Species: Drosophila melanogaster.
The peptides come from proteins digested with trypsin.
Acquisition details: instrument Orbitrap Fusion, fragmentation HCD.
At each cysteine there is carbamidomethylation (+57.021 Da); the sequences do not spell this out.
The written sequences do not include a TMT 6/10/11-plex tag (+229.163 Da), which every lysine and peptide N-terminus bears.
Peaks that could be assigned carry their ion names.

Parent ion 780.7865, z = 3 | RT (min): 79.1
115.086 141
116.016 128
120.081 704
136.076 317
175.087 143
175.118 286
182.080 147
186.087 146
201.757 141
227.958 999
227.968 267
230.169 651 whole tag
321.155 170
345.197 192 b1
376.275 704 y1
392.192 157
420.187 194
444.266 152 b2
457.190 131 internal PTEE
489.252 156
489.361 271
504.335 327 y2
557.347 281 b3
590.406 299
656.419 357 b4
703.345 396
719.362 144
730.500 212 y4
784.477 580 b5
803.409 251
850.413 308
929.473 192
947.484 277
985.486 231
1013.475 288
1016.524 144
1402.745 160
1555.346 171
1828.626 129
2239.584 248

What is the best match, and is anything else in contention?
DVLVQPTEEQIELLQK - almost certain, 99%

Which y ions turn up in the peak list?
y1, y2 and y4.